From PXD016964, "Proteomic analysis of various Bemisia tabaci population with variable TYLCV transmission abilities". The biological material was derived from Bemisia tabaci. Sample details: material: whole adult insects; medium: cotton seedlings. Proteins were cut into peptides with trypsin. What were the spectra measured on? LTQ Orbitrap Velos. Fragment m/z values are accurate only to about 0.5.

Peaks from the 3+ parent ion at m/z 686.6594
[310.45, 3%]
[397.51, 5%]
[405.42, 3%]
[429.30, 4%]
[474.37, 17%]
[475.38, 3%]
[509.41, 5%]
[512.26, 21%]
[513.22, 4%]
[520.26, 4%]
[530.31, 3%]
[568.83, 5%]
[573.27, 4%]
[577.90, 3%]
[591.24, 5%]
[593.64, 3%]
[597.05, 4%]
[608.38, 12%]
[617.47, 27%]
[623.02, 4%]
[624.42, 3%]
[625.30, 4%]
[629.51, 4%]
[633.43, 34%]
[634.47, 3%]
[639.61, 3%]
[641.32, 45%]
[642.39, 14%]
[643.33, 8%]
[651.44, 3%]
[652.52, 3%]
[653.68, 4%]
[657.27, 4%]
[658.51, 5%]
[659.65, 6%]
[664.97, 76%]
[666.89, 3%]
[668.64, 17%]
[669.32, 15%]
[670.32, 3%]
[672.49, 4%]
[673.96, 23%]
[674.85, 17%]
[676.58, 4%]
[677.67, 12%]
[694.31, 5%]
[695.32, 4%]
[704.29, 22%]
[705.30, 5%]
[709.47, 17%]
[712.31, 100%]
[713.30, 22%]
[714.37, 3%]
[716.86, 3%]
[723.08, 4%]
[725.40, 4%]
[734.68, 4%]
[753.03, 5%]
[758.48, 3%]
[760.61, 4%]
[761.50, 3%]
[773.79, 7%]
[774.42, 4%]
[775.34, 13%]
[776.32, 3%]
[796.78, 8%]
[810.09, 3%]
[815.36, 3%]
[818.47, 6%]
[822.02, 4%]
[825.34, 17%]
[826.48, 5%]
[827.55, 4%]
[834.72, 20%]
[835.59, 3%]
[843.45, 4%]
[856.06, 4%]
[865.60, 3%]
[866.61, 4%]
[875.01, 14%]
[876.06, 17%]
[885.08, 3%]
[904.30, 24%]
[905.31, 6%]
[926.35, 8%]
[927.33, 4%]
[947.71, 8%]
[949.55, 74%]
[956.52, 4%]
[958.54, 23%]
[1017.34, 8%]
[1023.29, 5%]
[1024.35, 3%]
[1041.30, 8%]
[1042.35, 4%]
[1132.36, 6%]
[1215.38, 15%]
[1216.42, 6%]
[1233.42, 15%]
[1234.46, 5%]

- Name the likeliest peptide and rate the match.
  - AAFDDAIAELDTLAEDSYK - confident, 99%

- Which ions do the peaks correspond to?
  712.31 [y6], 664.97 [b13-H2O++], 949.55 [y17-H2O++], 641.32 [y5], 633.43 [y11-H2O++], 617.47 [b12++], 904.30 [b9], 673.96 [b13++], 958.54 [y17++], 704.29 [b7], 713.30 [y6 13C], 512.26 [y4], 825.34 [y7], 876.06 [y16-H2O++], 709.47 [b14++], 669.32 [y12-NH3++ or y12-H2O++], 1233.42 [b12], 875.01 [b17++], 775.34 [b8], 677.67 [y12++], 608.38 [b12-H2O++], 926.35 [y8], 905.31 [b9 13C], 1234.46 [b12 13C], 826.48 [y7 13C], 591.24 [b6], 705.30 [b7 13C], 694.31 [y6-H2O], 927.33 [y8 13C], 520.26 [b5], 513.22 [y4 13C], 776.32 [b8 13C]

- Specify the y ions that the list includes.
  y4, y5, y6, y7, y8, y12 and y17.